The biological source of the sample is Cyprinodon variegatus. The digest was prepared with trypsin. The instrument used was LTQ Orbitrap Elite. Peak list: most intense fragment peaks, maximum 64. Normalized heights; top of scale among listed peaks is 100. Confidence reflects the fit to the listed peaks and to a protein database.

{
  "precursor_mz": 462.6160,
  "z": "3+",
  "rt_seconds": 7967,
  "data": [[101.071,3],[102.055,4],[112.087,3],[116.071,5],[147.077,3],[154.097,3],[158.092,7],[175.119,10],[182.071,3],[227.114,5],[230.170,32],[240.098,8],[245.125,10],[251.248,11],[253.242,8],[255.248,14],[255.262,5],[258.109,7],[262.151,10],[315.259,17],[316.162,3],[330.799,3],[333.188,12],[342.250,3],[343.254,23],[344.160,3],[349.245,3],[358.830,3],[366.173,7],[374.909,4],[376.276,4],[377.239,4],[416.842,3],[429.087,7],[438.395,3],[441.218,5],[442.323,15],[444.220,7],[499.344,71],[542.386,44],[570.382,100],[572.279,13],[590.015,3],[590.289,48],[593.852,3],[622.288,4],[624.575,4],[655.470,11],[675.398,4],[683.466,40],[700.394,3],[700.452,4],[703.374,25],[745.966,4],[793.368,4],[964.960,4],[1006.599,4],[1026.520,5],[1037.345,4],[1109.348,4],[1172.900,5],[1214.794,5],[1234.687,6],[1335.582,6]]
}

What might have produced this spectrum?
(tmt)-IVGALIEQASR, 0.99

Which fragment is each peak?
y1 = 175.119, y2 = 262.151, y3 = 333.188, y5 = 590.289, y6 = 703.374, b1 = 343.254, b2 = 442.323, b3 = 499.344, b4 = 570.382, b5 = 683.466, y1-NH3 = 158.092, y2-NH3 = 245.125, y3-NH3 = 316.162, y4-NH3 = 444.220, y5-H2O = 572.279, a1 = 315.259, a4 = 542.386, a5 = 655.470, EQ-H2O internal = 240.098, EQ internal = 258.109, immonium Q = 101.071, immonium E = 102.055, immonium R-NH3 = 112.087, cleaved tag = 230.170

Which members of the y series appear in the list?
y1, y2, y3, y5 and y6.

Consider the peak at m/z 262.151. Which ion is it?
mz=262.151; ion=y2; description=the last 2 residues (SR), charge 1+

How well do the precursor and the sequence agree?
The mass error is +1.5 ppm, as the calculated m/z is 462.6153.

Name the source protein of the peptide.
Ornithine aminotransferase (A0A3Q2EC45), residues 94 to 104.